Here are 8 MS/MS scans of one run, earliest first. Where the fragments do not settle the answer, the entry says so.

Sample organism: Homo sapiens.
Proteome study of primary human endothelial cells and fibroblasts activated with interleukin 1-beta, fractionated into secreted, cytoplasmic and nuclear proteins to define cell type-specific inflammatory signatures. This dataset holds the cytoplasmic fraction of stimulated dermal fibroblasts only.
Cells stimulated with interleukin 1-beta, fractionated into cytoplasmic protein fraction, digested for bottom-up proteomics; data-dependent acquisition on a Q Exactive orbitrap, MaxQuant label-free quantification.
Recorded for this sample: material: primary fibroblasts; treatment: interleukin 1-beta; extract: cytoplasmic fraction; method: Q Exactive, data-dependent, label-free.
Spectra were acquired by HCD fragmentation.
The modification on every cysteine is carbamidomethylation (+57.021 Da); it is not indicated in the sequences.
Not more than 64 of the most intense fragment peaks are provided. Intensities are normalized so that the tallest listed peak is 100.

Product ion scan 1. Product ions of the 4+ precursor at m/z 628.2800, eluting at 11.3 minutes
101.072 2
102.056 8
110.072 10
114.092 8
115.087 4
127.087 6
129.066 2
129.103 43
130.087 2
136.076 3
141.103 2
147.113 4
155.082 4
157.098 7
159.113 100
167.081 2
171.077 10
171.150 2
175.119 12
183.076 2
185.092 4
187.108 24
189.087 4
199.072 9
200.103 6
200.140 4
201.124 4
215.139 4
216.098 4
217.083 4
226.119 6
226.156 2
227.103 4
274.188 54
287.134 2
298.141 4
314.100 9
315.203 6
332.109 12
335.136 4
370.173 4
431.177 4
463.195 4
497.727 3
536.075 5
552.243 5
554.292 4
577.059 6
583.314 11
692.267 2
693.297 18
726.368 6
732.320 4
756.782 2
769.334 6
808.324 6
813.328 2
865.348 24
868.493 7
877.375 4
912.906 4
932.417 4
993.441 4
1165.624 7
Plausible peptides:
#1 SVEGPSQAKIECDDKGDGSCDVR with an M+1 precursor (confidence 90%)
PTMs: only the fixed ones
Elemental formula: C98H161N31O42S2
Neutral mass: 2509.091 Da (M+1 peak)
Peak identities:
101.072 2 imm Q
102.056 8 imm E
110.072 10 none
114.092 8 none
115.087 4 none
127.087 6 GP-CO internal
129.066 2 none
129.103 43 none
130.087 2 none
136.076 3 none
141.103 2 none
147.113 4 none
155.082 4 GP internal
157.098 7 PS-CO internal
159.113 100 a2
167.081 2 PS-H2O internal
171.077 10 none
171.150 2 none
175.119 12 y1
183.076 2 none
185.092 4 PS internal
187.108 24 b2
189.087 4 none
199.072 9 none
200.103 6 QA internal
200.140 4 AK internal
201.124 4 none
215.139 4 none
216.098 4 SQ internal
217.083 4 none
226.119 6 none
226.156 2 none
227.103 4 none
274.188 54 y2
287.134 2 SQA internal
298.141 4 b3-H2O
314.100 9 none
315.203 6 none
332.109 12 none
335.136 4 none
370.173 4 GPSQ internal
431.177 4 none
463.195 4 none
497.727 3 none
536.075 5 none
552.243 5 none
554.292 4 none
577.059 6 none
583.314 11 none
692.267 2 y12^2
693.297 18 y6
726.368 6 none
732.320 4 none
756.782 2 y13^2
769.334 6 none
808.324 6 y7
813.328 2 y14^2
865.348 24 y8
868.493 7 none
877.375 4 y15^2
912.906 4 y16^2
932.417 4 none
993.441 4 y9
1165.624 7 none

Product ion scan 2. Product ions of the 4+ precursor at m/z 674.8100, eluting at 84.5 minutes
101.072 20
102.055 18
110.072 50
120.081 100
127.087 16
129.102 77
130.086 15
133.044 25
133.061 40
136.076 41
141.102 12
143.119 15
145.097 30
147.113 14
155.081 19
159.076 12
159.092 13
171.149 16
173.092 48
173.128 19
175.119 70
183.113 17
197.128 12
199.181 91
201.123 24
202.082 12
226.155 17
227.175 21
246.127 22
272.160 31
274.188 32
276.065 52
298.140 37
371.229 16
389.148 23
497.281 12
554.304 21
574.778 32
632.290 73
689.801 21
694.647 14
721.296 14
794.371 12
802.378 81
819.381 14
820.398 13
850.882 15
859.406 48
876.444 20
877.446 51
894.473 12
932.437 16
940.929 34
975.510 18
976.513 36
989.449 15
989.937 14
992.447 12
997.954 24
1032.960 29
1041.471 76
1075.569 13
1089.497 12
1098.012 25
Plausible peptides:
#1 ILDCLSNYNPKDDREAQSICER (confidence 90%)
PTMs: only the fixed ones
Elemental formula: C110H178N34O41S2
Neutral mass: 2695.211 Da
Peak identities:
101.072 20 imm Q
102.055 18 imm E
110.072 50 none
120.081 100 none
127.087 16 none
129.102 77 none
130.086 15 none
133.044 25 imm C(cam)
133.061 40 none
136.076 41 imm Y
141.102 12 none
143.119 15 none
145.097 30 none
147.113 14 none
155.081 19 none
159.076 12 none
159.092 13 none
171.149 16 none
173.092 48 none
173.128 19 none
175.119 70 y1
183.113 17 none
197.128 12 none
199.181 91 a2
201.123 24 none
202.082 12 none
226.155 17 none
227.175 21 b2
246.127 22 none
272.160 31 none
274.188 32 none
276.065 52 none
298.140 37 none
371.229 16 none
389.148 23 LDC internal
497.281 12 none
554.304 21 none
574.778 32 y9^2
632.290 73 y10^2
689.801 21 y11^2
694.647 14 y17^3
721.296 14 none
794.371 12 none
802.378 81 y13^2
819.381 14 none
820.398 13 none
850.882 15 y14-NH3^2
859.406 48 y14^2
876.444 20 none
877.446 51 none
894.473 12 none
932.437 16 none
940.929 34 y15^2
975.510 18 none
976.513 36 none
989.449 15 y16-NH3^2
989.937 14 none
992.447 12 y8
997.954 24 y16^2
1032.960 29 y17-NH3^2
1041.471 76 y17^2
1075.569 13 none
1089.497 12 y18-NH3^2
1098.012 25 y18^2

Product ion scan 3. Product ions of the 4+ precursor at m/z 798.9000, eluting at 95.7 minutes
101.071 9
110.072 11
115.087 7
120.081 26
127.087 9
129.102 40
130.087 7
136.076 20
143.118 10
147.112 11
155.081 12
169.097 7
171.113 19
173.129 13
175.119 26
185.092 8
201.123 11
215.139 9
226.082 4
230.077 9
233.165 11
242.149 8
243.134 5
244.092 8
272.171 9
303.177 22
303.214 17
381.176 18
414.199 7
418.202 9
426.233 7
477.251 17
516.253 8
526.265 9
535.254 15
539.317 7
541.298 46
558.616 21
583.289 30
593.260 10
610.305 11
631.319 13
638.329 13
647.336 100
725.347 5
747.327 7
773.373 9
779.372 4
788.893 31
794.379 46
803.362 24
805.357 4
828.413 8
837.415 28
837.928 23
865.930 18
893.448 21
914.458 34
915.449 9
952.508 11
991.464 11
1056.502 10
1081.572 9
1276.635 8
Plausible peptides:
#1 VAENPSIQLLEGNPGPPADPDGGPRPQADRK (confidence 90%)
PTMs: none
Elemental formula: C136H218N42O47
Neutral mass: 3191.571 Da
Peak identities:
101.071 9 imm Q
110.072 11 none
115.087 7 none
120.081 26 none
127.087 9 PG-CO internal
129.102 40 y1-H2O
130.087 7 y1-NH3
136.076 20 none
143.118 10 a2
147.112 11 y1
155.081 12 PG internal
169.097 7 PA internal
171.113 19 b2
173.129 13 SI-CO internal
175.119 26 none
185.092 8 PS internal
201.123 11 SI internal
215.139 9 LE-CO internal
226.082 4 EN-H2O internal
230.077 9 DGG internal
233.165 11 none
242.149 8 IQ internal
243.134 5 LE internal
244.092 8 EN internal
272.171 9 none
303.177 22 none
303.214 17 y2
381.176 18 PPAD internal
414.199 7 b4
418.202 9 none
426.233 7 PSIQ internal
477.251 17 none
516.253 8 none
526.265 9 y15^3
535.254 15 PGPPAD internal
539.317 7 PSIQL internal
541.298 46 y10^2
558.616 21 y16^3
583.289 30 none
593.260 10 PPADPD internal
610.305 11 none
631.319 13 none
638.329 13 y12-H2O^2
647.336 100 y12^2
725.347 5 none
747.327 7 none
773.373 9 none
779.372 4 none
788.893 31 y15^2
794.379 46 none
803.362 24 none
805.357 4 none
828.413 8 y16-H2O^2
837.415 28 y16^2
837.928 23 none
865.930 18 y17^2
893.448 21 none
914.458 34 y18^2
915.449 9 none
952.508 11 b9
991.464 11 none
1056.502 10 none
1081.572 9 none
1276.635 8 y12-NH3

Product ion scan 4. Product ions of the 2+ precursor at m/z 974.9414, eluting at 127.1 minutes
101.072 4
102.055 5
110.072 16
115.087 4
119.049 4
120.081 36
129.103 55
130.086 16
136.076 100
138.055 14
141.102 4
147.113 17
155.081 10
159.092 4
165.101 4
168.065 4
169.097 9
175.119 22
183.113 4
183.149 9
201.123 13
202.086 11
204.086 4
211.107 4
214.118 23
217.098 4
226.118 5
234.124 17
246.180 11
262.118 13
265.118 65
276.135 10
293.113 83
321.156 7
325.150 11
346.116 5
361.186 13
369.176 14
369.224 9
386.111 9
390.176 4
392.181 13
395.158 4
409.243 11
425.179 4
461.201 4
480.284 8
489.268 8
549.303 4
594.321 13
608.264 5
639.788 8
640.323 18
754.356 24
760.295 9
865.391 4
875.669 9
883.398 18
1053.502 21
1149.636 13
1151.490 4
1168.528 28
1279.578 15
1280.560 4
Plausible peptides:
#1 YEVNFQN[Deamidated]GIECGGAYVK (confidence 99%)
PTMs: deamidation on N7
Elemental formula: C86H125N21O29S
Neutral mass: 1947.868 Da
Peak identities:
101.072 4 imm Q
102.055 5 imm E
110.072 16 none
115.087 4 none
119.049 4 none
120.081 36 imm F
129.103 55 y1-H2O
130.086 16 y1-NH3
136.076 100 imm Y
138.055 14 none
141.102 4 none
147.113 17 y1
155.081 10 none
159.092 4 none
165.101 4 none
168.065 4 none
169.097 9 none
175.119 22 none
183.113 4 none
183.149 9 none
201.123 13 none
202.086 11 none
204.086 4 none
211.107 4 none
214.118 23 VN internal
217.098 4 none
226.118 5 none
234.124 17 NF-CO internal
246.180 11 y2
262.118 13 NF internal
265.118 65 a2
276.135 10 FQ internal
293.113 83 b2
321.156 7 none
325.150 11 none
346.116 5 CGGA internal
361.186 13 VNF internal
369.176 14 none
369.224 9 none
386.111 9 none
390.176 4 NFQ internal
392.181 13 b3
395.158 4 none
409.243 11 y3
425.179 4 none
461.201 4 none
480.284 8 y4
489.268 8 none
549.303 4 none
594.321 13 y6
608.264 5 none
639.788 8 y12-H2O^2
640.323 18 none
754.356 24 y7
760.295 9 none
865.391 4 y8-H2O
875.669 9 none
883.398 18 y8
1053.502 21 y10
1149.636 13 none
1151.490 4 y11-NH3
1168.528 28 y11
1279.578 15 none
1280.560 4 none

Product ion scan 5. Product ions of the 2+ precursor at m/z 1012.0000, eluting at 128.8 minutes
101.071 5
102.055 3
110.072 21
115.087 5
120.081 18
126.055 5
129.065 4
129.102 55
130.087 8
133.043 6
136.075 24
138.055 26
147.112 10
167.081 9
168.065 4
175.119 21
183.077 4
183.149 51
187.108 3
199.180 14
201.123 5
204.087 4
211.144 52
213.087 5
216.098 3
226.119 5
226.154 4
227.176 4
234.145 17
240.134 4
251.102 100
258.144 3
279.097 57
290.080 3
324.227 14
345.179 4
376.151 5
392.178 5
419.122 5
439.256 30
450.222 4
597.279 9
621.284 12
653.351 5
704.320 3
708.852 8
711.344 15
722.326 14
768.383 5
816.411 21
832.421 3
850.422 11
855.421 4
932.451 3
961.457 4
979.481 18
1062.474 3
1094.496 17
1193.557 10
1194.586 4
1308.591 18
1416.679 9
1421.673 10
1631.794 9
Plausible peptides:
#1 DYIPLLDVDEKTGNSESK (confidence 99%)
PTMs: none
Elemental formula: C87H139N21O34
Neutral mass: 2021.985 Da
Peak identities:
101.071 5 none
102.055 3 imm E
110.072 21 none
115.087 5 none
120.081 18 none
126.055 5 none
129.065 4 none
129.102 55 y1-H2O
130.087 8 y1-NH3
133.043 6 none
136.075 24 imm Y
138.055 26 none
147.112 10 y1
167.081 9 none
168.065 4 none
175.119 21 none
183.077 4 none
183.149 51 IP-CO internal
187.108 3 none
199.180 14 LL-CO internal
201.123 5 none
204.087 4 none
211.144 52 IP internal
213.087 5 none
216.098 3 none
226.119 5 none
226.154 4 none
227.176 4 LL internal
234.145 17 y2
240.134 4 EK-H2O internal
251.102 100 a2
258.144 3 EK internal
279.097 57 b2
290.080 3 none
324.227 14 IPL internal
345.179 4 y3-H2O
376.151 5 none
392.178 5 b3
419.122 5 none
439.256 30 PLLD internal
450.222 4 y4
597.279 9 y11^2
621.284 12 y6
653.351 5 PLLDVD internal
704.320 3 y7-H2O
708.852 8 none
711.344 15 y13^2
722.326 14 y7
768.383 5 none
816.411 21 y15^2
832.421 3 y8-H2O
850.422 11 y8
855.421 4 none
932.451 3 none
961.457 4 y9-H2O
979.481 18 y9
1062.474 3 none
1094.496 17 y10
1193.557 10 y11
1194.586 4 none
1308.591 18 y12
1416.679 9 none
1421.673 10 y13
1631.794 9 y15

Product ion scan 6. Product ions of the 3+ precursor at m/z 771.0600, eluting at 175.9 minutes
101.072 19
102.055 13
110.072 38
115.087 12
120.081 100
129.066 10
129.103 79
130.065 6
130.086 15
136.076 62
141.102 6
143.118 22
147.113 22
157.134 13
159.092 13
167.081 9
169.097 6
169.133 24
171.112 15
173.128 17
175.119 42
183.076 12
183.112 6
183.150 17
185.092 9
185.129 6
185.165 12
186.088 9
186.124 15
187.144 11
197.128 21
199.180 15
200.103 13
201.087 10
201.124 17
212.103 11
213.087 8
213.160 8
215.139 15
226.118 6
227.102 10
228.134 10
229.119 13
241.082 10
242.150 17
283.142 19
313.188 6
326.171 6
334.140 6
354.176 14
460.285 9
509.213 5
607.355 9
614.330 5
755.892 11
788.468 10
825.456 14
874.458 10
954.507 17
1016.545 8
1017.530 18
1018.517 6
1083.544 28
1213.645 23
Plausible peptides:
#1 FADAPEPGQALPVEEEAVTLAR with an M+1 precursor (confidence 60%)
#2 another sequence or form (confidence 40%)
Neutral mass: 2310.158 Da (M+1 peak)
Peak identities:
101.072 19 imm Q
102.055 13 imm E
110.072 38 none
115.087 12 none
120.081 100 imm F
129.066 10 none
129.103 79 none
130.065 6 none
130.086 15 none
136.076 62 none
141.102 6 none
143.118 22 none
147.113 22 none
157.134 13 none
159.092 13 none
167.081 9 none
169.097 6 none
169.133 24 none
171.112 15 none
173.128 17 none
175.119 42 y1
183.076 12 none
183.112 6 none
183.150 17 none
185.092 9 none
185.129 6 none
185.165 12 none
186.088 9 none
186.124 15 none
187.144 11 none
197.128 21 none
199.180 15 none
200.103 13 none
201.087 10 none
201.124 17 none
212.103 11 none
213.087 8 none
213.160 8 none
215.139 15 none
226.118 6 none
227.102 10 none
228.134 10 none
229.119 13 none
241.082 10 none
242.150 17 none
283.142 19 none
313.188 6 none
326.171 6 none
334.140 6 b3
354.176 14 none
460.285 9 y4
509.213 5 none
607.355 9 none
614.330 5 none
755.892 11 none
788.468 10 none
825.456 14 none
874.458 10 none
954.507 17 none
1016.545 8 none
1017.530 18 y9
1018.517 6 none
1083.544 28 none
1213.645 23 y11

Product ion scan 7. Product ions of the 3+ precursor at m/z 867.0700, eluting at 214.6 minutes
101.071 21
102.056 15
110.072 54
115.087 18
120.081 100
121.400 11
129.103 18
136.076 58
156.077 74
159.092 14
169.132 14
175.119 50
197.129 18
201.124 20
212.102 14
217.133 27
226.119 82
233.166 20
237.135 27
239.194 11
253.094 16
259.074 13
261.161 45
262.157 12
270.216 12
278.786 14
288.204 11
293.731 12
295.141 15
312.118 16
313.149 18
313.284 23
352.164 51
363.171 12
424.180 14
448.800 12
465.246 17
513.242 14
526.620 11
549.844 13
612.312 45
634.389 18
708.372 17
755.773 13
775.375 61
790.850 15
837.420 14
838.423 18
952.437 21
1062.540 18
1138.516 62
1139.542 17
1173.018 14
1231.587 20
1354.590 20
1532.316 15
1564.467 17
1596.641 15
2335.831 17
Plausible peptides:
#1 VHDIFYPFPQSEGEDELCFLR with an M+1 precursor (confidence 65%)
#2 VHDIFYPFPQ[Deamidated]SEGEDELCFLR (confidence 25%)
Neutral mass: 2598.188 Da (M+1 peak)
Peak identities under the best match:
101.071 21 imm Q
102.056 15 imm E
110.072 54 imm H
115.087 18 none
120.081 100 imm F
121.400 11 none
129.103 18 none
136.076 58 imm Y
156.077 74 none
159.092 14 none
169.132 14 none
175.119 50 y1
197.129 18 none
201.124 20 none
212.102 14 none
217.133 27 none
226.119 82 PQ internal
233.166 20 IF-CO internal
237.135 27 b2
239.194 11 none
253.094 16 HD internal
259.074 13 none
261.161 45 IF internal
262.157 12 none
270.216 12 none
278.786 14 none
288.204 11 y2
293.731 12 none
295.141 15 PQS-H2O internal
312.118 16 none
313.149 18 PQS internal
313.284 23 none
352.164 51 b3
363.171 12 none
424.180 14 none
448.800 12 none
465.246 17 b4
513.242 14 HDIF internal
526.620 11 none
549.844 13 none
612.312 45 b5
634.389 18 none
708.372 17 y5
755.773 13 none
775.375 61 b6
790.850 15 none
837.420 14 y6
838.423 18 y6 13C
952.437 21 y7
1062.540 18 none
1138.516 62 y9
1139.542 17 none
1173.018 14 y19-NH3^2
1231.587 20 none
1354.590 20 y11
1532.316 15 none
1564.467 17 none
1596.641 15 none
2335.831 17 none

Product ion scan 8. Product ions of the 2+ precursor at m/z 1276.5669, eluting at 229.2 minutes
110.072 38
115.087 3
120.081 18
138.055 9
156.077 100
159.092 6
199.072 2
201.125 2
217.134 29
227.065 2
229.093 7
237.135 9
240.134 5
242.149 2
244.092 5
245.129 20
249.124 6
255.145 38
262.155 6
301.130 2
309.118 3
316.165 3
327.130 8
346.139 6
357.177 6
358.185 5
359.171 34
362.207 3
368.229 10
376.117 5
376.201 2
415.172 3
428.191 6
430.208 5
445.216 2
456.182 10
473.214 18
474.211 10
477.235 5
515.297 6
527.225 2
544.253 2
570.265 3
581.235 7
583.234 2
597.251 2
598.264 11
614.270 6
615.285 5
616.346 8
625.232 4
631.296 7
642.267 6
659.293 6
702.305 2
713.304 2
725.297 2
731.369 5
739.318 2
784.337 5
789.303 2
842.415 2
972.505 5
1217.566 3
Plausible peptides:
#1 AAPFNNWM[Oxidation]EGAMEDLQDTFIVH (confidence 55%)
#2 AAPFNNWMEGAM[Oxidation]EDLQDTFIVH (confidence 35%)
Neutral mass: 2551.119 Da
Peak identities under the best match:
110.072 38 imm H
115.087 3 a2
120.081 18 imm F
138.055 9 none
156.077 100 y1
159.092 6 imm W
199.072 2 none
201.125 2 none
217.134 29 PF-CO internal
227.065 2 none
229.093 7 NN internal
237.135 9 y2-H2O
240.134 5 b3
242.149 2 LQ internal
244.092 5 QD internal
245.129 20 PF internal
249.124 6 TF internal
255.145 38 y2
262.155 6 none
301.130 2 NW internal
309.118 3 none
316.165 3 APF internal
327.130 8 none
346.139 6 none
357.177 6 DLQ internal
358.185 5 none
359.171 34 PFN internal
362.207 3 TFI internal
368.229 10 y3
376.117 5 MED internal
376.201 2 none
415.172 3 NNW internal
428.191 6 none
430.208 5 APFN internal
445.216 2 none
456.182 10 none
473.214 18 PFNN internal
474.211 10 none
477.235 5 DTFI internal
515.297 6 y4
527.225 2 none
544.253 2 none
570.265 3 none
581.235 7 none
583.234 2 none
597.251 2 none
598.264 11 b6-NH3
614.270 6 none
615.285 5 b6
616.346 8 y5
625.232 4 none
631.296 7 none
642.267 6 none
659.293 6 PFNNW internal
702.305 2 none
713.304 2 none
725.297 2 none
731.369 5 y6
739.318 2 none
784.337 5 b7-NH3
789.303 2 none
842.415 2 y7-NH3
972.505 5 y8
1217.566 3 none